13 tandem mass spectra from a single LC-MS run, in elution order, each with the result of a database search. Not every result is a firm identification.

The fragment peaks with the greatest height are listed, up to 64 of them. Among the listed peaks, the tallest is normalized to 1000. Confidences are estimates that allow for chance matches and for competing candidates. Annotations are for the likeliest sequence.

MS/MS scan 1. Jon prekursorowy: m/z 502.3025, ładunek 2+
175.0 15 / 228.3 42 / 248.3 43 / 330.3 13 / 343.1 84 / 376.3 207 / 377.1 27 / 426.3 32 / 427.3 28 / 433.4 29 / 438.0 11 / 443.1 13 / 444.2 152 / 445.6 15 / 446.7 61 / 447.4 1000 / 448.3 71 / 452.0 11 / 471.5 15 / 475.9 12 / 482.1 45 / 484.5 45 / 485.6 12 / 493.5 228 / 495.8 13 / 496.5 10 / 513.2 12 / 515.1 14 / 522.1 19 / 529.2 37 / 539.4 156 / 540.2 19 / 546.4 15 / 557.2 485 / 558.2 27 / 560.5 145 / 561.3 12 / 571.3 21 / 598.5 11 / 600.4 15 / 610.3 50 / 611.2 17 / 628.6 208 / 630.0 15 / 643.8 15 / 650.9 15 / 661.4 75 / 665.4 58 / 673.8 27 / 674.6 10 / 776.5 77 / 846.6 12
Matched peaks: 376.3: y1, 447.4: y2, 560.5: y3, 661.4: y4, 776.5: y5, 228.3: b2, 343.1: b3, 444.2: b4, 557.2: b5, 628.6: b6, 426.3: b4-H2O, 539.4: b5-H2O, 610.3: b6-H2O, 529.2: a5, 493.5: parent-H2O++, 377.1: y1 isotope, 448.3: y2 isotope, 558.2: b5 isotope, 561.3: y3 isotope
First choice: INDTIAK(tmt) (possible, 50%); else LNDTLAK(tmt) (possible, 50%)

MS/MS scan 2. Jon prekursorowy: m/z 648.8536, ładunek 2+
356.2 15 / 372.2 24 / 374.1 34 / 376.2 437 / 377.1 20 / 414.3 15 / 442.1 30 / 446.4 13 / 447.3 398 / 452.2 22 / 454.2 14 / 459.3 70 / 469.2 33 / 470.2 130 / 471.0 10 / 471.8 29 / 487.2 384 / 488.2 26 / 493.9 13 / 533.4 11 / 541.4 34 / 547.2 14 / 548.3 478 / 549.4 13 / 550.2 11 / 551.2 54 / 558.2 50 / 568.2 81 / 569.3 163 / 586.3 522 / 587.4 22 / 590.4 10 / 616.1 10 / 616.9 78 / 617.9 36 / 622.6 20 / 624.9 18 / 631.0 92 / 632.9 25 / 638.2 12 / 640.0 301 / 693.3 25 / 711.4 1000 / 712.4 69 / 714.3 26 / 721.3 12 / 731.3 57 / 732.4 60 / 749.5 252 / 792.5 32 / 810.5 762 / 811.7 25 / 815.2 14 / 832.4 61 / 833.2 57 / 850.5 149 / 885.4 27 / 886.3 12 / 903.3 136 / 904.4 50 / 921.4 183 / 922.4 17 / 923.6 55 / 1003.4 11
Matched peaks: 376.2: y1, 447.3: y2, 548.3: y3, 711.4: y4, 810.5: y5, 923.6: y6, 374.1: b4, 487.2: b5, 586.3: b6, 749.5: b7, 850.5: b8, 921.4: b9, 693.3: y4-H2O, 792.5: y5-H2O, 469.2: b5-H2O, 470.2: b5-NH3, 568.2: b6-H2O, 569.3: b6-NH3, 731.3: b7-H2O, 732.4: b7-NH3, 832.4: b8-H2O, 903.3: b9-H2O, 640.0: parent-H2O++, 377.1: y1 isotope, 488.2: b5 isotope, 549.4: y3 isotope, 587.4: b6 isotope, 712.4: y4 isotope, 811.7: y5 isotope, 922.4: b9 isotope
First choice: DGSNIVYTAK(tmt) (confident, 99%)
Modifications: a TMT 6/10/11-plex tag on K10
Bond coverage: 6 of 9
Organism: Mus musculus

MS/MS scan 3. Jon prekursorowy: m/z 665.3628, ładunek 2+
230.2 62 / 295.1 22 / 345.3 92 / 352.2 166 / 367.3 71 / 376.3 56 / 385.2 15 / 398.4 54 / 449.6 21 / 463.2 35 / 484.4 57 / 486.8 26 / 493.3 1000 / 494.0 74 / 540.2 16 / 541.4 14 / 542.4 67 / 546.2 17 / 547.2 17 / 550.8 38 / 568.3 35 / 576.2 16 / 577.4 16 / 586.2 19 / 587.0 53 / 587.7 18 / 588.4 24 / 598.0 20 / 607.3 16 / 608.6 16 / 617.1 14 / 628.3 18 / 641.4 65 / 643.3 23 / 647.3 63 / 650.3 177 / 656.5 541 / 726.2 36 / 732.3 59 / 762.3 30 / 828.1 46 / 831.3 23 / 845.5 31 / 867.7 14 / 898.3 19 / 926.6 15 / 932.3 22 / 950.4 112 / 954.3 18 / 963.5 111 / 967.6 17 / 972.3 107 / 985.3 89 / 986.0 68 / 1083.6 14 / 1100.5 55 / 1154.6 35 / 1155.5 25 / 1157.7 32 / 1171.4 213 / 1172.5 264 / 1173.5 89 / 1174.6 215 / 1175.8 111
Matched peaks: nothing assigned
First choice: unknown

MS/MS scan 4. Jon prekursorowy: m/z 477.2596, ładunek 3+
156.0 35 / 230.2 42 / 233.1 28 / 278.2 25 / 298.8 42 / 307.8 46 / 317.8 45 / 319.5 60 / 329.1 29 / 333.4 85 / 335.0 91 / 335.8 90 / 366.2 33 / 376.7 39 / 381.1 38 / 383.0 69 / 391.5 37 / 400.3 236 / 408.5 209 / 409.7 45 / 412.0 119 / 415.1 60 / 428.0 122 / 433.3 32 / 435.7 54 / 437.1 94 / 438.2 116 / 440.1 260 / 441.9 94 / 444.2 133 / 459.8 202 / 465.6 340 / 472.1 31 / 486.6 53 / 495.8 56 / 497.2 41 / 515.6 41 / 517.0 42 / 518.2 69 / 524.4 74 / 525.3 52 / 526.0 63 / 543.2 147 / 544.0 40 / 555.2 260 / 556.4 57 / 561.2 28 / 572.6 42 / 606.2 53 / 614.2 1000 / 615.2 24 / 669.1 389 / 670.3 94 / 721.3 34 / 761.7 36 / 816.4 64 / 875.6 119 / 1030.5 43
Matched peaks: 156.0: y1, 383.0: y3, 440.1: y4, 555.2: y5, 278.2: y5++, 669.1: y6, 335.0: y6++, 816.4: y7, 408.5: y7++, 444.2: y8++, 329.1: b1, 543.2: b3, 614.2: b4, 381.1: b5++, 438.2: b6++, 495.8: b7++, 556.4: y5 isotope, 615.2: b4 isotope
First choice: (tmt)-VITAFNDGLNH (confident, 99%)
Modifications: a TMT 6/10/11-plex tag on the N-terminus
Bond coverage: 8 of 10

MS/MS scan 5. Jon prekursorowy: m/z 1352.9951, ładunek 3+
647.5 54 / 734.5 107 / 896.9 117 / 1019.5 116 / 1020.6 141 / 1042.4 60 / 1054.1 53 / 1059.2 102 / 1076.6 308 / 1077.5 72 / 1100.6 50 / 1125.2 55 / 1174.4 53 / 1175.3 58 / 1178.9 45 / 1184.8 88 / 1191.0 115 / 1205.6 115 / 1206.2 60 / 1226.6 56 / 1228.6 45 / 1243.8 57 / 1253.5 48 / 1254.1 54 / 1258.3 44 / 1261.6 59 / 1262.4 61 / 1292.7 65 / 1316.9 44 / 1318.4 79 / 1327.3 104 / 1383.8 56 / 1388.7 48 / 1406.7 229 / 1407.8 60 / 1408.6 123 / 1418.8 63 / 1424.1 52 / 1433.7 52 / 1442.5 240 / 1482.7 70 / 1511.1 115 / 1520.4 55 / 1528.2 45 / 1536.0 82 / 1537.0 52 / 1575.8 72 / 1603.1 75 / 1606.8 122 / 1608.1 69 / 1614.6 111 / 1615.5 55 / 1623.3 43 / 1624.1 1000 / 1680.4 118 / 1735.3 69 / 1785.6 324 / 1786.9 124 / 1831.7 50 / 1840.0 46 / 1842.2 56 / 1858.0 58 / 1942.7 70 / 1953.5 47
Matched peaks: 647.5: y4, 734.5: y5, 1019.5: y8, 1076.6: y9, 1205.6: y10, 1292.7: y11, 1406.7: y13, 1606.8: y15, 896.9: y17++, 1442.5: y26++, 1623.3: y29++, 1174.4: b12, 1261.6: b24++, 1388.7: y13-H2O, 1511.1: b30-H2O++ or b30-NH3++, 1077.5: y9 isotope, 1407.8: y13 isotope
First choice: SGGASEPLLPHQPSLETQLYC(cam)GQAEGGSEGPSTSGTLK(tmt) (probable, 90%)
Modifications: carbamidomethylation on C21 and a TMT 6/10/11-plex tag on K38
Bond coverage: 12 of 37
Organism: Mus musculus

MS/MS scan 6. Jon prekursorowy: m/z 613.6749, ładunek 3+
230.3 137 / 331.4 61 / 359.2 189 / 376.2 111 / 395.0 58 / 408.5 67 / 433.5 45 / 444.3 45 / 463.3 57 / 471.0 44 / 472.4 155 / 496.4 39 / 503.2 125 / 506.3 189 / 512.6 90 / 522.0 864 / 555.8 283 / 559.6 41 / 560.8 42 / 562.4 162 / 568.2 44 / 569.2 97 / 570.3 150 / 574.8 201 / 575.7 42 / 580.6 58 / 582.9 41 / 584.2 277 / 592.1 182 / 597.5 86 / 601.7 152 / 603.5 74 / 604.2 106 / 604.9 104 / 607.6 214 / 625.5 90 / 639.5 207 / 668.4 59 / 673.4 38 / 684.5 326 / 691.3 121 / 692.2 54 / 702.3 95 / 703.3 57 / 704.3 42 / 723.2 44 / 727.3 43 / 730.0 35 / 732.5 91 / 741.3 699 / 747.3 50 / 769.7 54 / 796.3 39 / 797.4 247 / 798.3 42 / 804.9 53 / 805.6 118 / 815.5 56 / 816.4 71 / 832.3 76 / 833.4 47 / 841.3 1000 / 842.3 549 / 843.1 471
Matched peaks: 376.2: y1, 463.3: y2, 562.4: y3, 691.3: y4, 522.0: y7++, 684.5: y10++, 741.3: y11++, 472.4: b2, 569.2: b3, 668.4: b4, 797.4: b5, 574.8: b8++, 639.5: b9++, 673.4: y4-H2O, 444.3: a2, 359.2: b1 or y1-NH3, 692.2: y4 isotope, 798.3: b5 isotope
First choice: (tmt)-EIPVESIEEVSK(tmt) plus a sodium ion in place of a proton (+21.982 Da), site not determined (probable, 90%)

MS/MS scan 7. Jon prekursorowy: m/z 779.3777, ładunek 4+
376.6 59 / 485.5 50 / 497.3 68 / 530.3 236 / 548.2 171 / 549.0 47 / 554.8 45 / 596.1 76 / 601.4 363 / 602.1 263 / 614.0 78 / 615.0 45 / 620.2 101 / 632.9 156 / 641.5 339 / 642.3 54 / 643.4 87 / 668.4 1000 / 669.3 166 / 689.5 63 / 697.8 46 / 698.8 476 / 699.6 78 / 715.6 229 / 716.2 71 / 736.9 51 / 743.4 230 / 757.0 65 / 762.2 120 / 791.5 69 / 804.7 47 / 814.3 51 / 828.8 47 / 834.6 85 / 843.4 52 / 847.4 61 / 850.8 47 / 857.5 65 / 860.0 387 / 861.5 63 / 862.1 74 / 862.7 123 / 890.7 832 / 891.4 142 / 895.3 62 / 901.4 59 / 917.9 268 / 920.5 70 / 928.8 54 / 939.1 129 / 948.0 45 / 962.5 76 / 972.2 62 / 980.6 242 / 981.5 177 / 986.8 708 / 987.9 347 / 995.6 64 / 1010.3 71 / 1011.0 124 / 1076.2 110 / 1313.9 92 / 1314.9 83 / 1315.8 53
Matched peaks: nothing assigned
First choice: not identified

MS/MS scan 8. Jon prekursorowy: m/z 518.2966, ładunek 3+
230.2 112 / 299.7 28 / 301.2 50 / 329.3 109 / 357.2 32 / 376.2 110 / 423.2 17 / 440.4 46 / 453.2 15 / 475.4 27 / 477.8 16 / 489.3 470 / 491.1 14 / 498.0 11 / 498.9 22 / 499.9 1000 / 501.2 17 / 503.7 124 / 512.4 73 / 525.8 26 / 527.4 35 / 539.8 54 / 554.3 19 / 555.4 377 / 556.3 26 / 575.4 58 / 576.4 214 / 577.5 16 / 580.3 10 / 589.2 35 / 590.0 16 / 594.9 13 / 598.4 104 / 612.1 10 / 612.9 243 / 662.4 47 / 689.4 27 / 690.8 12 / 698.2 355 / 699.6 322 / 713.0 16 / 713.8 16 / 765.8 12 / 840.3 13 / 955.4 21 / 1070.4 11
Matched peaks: nothing assigned
First choice: unassigned

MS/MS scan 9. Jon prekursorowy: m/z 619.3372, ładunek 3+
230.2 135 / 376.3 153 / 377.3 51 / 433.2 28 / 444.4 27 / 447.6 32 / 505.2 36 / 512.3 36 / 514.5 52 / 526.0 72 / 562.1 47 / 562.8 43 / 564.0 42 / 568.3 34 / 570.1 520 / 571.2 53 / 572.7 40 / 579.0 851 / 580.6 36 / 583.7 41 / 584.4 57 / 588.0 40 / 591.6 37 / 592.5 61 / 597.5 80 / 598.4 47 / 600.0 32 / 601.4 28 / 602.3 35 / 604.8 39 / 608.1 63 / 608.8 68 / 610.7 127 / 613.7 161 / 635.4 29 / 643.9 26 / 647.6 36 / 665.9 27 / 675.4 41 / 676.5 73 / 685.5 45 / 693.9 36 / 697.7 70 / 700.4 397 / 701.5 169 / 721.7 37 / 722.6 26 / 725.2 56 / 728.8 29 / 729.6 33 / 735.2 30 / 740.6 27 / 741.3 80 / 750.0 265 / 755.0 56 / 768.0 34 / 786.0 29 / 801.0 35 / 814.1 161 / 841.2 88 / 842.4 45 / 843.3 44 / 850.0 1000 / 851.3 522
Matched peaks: nothing assigned
First choice: no reliable match

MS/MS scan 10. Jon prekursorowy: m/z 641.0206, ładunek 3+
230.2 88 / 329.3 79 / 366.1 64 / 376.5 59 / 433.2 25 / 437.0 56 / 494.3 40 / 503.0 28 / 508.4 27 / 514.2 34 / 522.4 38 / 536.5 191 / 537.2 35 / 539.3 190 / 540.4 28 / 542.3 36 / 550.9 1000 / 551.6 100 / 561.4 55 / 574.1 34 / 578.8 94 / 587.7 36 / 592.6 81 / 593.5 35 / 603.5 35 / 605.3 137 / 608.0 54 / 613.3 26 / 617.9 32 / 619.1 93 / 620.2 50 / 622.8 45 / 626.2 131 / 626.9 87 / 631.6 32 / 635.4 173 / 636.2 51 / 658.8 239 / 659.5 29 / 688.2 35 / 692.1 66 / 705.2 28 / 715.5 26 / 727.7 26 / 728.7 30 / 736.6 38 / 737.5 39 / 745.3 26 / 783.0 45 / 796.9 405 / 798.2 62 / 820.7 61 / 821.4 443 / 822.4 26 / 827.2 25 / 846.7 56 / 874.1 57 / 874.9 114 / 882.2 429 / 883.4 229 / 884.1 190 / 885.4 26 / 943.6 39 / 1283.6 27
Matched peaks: nothing assigned
First choice: no peptide assigned

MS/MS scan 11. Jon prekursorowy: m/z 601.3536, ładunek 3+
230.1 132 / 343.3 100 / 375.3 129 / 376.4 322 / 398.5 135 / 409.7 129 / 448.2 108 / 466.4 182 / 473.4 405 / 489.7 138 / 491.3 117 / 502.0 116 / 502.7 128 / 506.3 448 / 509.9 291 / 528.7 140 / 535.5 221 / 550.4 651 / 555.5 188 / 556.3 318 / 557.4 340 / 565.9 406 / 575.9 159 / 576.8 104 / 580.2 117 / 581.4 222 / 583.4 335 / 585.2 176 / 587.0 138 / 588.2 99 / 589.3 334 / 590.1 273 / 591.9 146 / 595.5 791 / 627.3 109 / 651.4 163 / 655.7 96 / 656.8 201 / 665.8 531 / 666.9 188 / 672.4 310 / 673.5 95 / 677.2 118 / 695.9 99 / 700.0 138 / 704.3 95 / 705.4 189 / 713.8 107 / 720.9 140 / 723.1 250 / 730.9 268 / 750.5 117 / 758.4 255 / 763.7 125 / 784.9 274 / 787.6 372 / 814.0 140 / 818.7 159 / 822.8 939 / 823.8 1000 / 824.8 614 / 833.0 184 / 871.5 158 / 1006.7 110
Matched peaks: 376.4: y1, 473.4: y2, 466.4: y6++, 502.0: y7++, 565.9: y8++, 730.9: y11++, 343.3: b1, 672.4: b4, 871.5: b6, 665.8: b10++, 713.8: b11++, 595.5: parent-H2O+++, 673.5: b4 isotope
First choice: (tmt)-LSLEQALPPEPK(tmt) and a sodium ion in place of a proton (+21.982 Da), position not fixed by the fragments (probable, 90%)

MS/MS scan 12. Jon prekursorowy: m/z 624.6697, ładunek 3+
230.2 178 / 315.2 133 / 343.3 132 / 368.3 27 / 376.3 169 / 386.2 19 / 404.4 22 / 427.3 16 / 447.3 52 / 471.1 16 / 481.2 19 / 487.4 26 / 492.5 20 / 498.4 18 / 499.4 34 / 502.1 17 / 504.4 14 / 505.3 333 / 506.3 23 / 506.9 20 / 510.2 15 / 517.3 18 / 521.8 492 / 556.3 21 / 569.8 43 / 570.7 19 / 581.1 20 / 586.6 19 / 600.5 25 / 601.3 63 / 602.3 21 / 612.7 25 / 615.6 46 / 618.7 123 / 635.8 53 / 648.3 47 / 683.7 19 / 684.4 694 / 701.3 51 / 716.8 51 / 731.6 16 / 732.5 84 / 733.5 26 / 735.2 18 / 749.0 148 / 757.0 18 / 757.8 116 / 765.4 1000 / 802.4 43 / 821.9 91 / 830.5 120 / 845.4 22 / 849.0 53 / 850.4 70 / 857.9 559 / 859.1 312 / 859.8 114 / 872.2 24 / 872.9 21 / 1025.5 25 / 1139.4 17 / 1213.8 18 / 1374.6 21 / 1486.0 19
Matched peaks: nothing assigned
First choice: unidentified

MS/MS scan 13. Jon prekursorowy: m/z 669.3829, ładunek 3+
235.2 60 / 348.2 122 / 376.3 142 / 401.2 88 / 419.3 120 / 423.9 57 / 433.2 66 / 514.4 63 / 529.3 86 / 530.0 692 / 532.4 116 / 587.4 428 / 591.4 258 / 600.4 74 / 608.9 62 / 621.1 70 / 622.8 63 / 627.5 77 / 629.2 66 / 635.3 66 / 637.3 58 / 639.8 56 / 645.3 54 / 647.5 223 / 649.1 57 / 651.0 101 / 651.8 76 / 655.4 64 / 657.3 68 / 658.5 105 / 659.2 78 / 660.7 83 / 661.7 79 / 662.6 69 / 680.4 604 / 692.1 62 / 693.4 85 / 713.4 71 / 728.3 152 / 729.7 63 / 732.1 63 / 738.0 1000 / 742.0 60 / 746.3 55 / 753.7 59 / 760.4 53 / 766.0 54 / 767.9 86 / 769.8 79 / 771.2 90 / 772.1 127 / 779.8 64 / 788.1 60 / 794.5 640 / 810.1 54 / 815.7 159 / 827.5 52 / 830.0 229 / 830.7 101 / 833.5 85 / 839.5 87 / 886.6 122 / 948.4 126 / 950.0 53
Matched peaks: 376.3: y1, 587.4: y6++, 680.4: y7++, 738.0: y8++, 794.5: y9++, 830.0: y10++, 886.6: y11++, 591.4: y11+++, 235.2: b2, 348.2: b3, 419.3: b4, 532.4: b5, 647.5: b6, 833.5: b7, 948.4: b8, 401.2: b4-H2O, 530.0: y5++ or y9+++
First choice: SFLALDWDPDLK(tmt)K(tmt) (confident, 99%)
Modifications: a TMT 6/10/11-plex tag on K12 and a TMT 6/10/11-plex tag on K13
Bond coverage: 8 of 12

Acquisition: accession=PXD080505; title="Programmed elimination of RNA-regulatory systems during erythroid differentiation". Species listed for the study: Homo sapiens and Mus musculus. Sorted reticulocytes lysed in urea, reduced/alkylated, chloroform-methanol precipitated, Trypsin/LysC digested, TMT labeled, pooled, basic pH reversed-phase fractionated (12 fractions), nanoLC on Accucore C18, Orbitrap Lumos/Ascend with FAIMS in SPS-MS3 mode. Sample conditions: material: sorted blood reticulocytes; method: TMT multiplexed, SPS-MS3 with FAIMS; fraction: BPRP fraction 08. Protease for the digest: trypsin. How were the ions fragmented? By CID. Fragment m/z values are accurate only to about 0.5.